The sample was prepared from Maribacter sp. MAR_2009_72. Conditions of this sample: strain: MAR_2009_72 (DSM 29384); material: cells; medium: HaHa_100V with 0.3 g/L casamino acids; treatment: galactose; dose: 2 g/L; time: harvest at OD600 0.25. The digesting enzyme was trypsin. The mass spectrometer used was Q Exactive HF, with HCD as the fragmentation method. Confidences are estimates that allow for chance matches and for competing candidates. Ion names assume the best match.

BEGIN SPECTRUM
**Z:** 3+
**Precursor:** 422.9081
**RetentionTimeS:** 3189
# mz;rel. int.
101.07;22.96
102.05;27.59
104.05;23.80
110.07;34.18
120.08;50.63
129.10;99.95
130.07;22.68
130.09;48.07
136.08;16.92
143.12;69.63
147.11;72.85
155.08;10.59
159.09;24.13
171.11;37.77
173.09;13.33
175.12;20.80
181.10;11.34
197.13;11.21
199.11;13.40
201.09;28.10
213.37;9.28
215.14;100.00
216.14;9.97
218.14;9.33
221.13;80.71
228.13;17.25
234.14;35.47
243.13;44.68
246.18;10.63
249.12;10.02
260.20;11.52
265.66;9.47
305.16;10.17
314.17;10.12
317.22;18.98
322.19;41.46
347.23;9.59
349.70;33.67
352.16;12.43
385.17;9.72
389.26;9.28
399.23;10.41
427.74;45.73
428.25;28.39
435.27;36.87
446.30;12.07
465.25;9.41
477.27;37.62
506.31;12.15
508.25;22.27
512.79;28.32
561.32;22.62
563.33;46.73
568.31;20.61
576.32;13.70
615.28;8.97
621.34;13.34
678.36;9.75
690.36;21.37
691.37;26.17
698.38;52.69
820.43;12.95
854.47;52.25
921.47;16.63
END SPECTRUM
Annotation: 147.11 -> y(1) +K, 234.14 -> y(2) +S, 347.23 -> y(3) +L, 446.30 -> y(4) +V, 561.32 -> y(5) +D, 698.38 -> y(6) +H, 349.70 -> y(6)^2, 399.23 -> y(7)^2 +V, 854.47 -> y(8) +G, 427.74 -> y(8)^2, 477.27 -> y(9)^2 +V, 512.79 -> y(10)^2 +A, 243.13 -> b(2) +LE, 314.17 -> b(3) +A, 129.10 -> y(1)-H2O, 130.09 -> y(1)-NH3, 216.14 -> y(2)-H2O, 568.31 -> y(11)-H2O^2, 215.14 -> a(2), 228.13 -> int. AVG, 352.16 -> int. VHD, 465.25 -> int. HDVL, 102.05 -> immonium E, 110.07 -> immonium H
Top candidate: LEAVGVHDVLSK 99%
Modifications: none
Explained intensity: 49%
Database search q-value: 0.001
Protein match: Small ribosomal subunit protein uS5 (rpsE, A0ABU7INP5)
Position in protein: 122-133
Observed mass: 1265.702 Da
Peptide ends: one end was not made by the enzyme